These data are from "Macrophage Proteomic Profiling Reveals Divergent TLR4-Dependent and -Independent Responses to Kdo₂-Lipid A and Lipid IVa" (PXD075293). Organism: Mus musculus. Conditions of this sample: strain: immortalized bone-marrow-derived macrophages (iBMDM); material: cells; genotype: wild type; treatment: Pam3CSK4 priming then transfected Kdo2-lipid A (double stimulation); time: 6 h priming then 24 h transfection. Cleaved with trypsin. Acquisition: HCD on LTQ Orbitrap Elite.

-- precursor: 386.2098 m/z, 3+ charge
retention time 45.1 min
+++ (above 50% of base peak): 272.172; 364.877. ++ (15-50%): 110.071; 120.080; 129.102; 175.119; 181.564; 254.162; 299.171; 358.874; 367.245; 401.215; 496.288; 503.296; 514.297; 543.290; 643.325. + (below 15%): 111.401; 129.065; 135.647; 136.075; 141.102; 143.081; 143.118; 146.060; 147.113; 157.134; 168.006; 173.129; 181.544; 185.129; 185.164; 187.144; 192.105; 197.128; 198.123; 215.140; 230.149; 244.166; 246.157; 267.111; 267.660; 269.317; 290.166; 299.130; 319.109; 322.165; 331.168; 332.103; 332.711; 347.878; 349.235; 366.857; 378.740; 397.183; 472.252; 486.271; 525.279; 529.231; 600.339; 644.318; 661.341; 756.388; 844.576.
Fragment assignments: 175.119 = y1, 192.105 = y3-H2O^2+, 254.162 = b2, 272.172 = y2, 299.171 = y5-CH4SO^2+, 322.165 = b5^2+, 331.168 = y5^2+, 349.235 = b3-H2O, 364.877 = p-CH4SO^3+, 367.245 = b3, 401.215 = y3, 496.288 = b4, 514.297 = y4, 643.325 = b5, 661.341 = y5
Best candidate: RPLEM[Oxidation]IEPR
Confidence: high
Mods: oxidation on M5 | Calculated monoisotopic mass: 1155.6070 Da | Mass error: +0.5 ppm | Bond coverage: 7 of 8 | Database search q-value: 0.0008 | Measured neutral mass: 1155.608 Da